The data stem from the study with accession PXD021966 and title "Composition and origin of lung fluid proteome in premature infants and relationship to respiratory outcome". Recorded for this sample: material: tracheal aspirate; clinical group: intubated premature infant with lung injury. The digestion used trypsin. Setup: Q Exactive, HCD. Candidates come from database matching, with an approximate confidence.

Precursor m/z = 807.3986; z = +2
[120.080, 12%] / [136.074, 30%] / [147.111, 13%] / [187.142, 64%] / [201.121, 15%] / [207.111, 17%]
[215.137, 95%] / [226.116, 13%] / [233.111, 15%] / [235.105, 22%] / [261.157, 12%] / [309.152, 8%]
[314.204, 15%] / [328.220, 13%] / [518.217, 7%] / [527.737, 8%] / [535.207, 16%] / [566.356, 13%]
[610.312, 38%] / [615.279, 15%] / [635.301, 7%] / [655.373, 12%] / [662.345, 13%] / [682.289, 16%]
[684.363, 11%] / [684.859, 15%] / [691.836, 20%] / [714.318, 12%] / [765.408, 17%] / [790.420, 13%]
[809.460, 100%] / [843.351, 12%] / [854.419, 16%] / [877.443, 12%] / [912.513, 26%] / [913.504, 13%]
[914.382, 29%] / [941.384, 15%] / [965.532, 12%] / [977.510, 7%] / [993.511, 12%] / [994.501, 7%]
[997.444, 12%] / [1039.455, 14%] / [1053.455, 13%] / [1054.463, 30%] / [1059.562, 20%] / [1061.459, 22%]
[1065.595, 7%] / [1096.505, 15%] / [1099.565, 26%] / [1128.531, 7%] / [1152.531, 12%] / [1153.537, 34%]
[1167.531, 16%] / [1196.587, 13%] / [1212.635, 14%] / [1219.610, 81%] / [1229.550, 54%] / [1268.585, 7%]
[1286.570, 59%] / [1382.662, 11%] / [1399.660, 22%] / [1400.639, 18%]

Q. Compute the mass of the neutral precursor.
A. Taking the proton mass 1.00728 off the m/z and then multiplying by 2 gives 1612.783 Da.

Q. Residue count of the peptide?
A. A total of 15 residues.

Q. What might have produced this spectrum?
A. TLLGPAFAEC[Carbamidomethyl]HALVD, secure, 99%

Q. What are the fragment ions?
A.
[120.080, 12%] imm. F / [136.074, 30%] unknown / [147.111, 13%] unknown / [187.142, 64%] a2 / [201.121, 15%] unknown / [207.111, 17%] unknown
[215.137, 95%] b2 / [226.116, 13%] internal GPA / [233.111, 15%] y2 / [235.105, 22%] unknown / [261.157, 12%] unknown / [309.152, 8%] unknown
[314.204, 15%] unknown / [328.220, 13%] b3 / [518.217, 7%] unknown / [527.737, 8%] unknown / [535.207, 16%] unknown / [566.356, 13%] unknown
[610.312, 38%] unknown / [615.279, 15%] y11 2+ / [635.301, 7%] unknown / [655.373, 12%] unknown / [662.345, 13%] unknown / [682.289, 16%] unknown
[684.363, 11%] unknown / [684.859, 15%] unknown / [691.836, 20%] unknown / [714.318, 12%] y6 / [765.408, 17%] unknown / [790.420, 13%] unknown
[809.460, 100%] unknown / [843.351, 12%] y7 / [854.419, 16%] unknown / [877.443, 12%] unknown / [912.513, 26%] unknown / [913.504, 13%] unknown
[914.382, 29%] unknown / [941.384, 15%] unknown / [965.532, 12%] unknown / [977.510, 7%] unknown / [993.511, 12%] unknown / [994.501, 7%] unknown
[997.444, 12%] unknown / [1039.455, 14%] unknown / [1053.455, 13%] unknown / [1054.463, 30%] unknown / [1059.562, 20%] unknown / [1061.459, 22%] y9
[1065.595, 7%] unknown / [1096.505, 15%] unknown / [1099.565, 26%] unknown / [1128.531, 7%] unknown / [1152.531, 12%] unknown / [1153.537, 34%] unknown
[1167.531, 16%] unknown / [1196.587, 13%] unknown / [1212.635, 14%] unknown / [1219.610, 81%] unknown / [1229.550, 54%] y11 / [1268.585, 7%] unknown
[1286.570, 59%] y12 / [1382.662, 11%] unknown / [1399.660, 22%] y13 / [1400.639, 18%] unknown

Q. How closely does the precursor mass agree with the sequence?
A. Calculated m/z 807.4032 implies an error of -5.7 ppm.

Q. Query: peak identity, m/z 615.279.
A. m/z 615.279 is assigned as y11 2+, that is, the last 11 residues (PAFAECHALVD), charge 2+.

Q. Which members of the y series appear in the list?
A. y2, y6, y7, y9, y11, y12 and y13.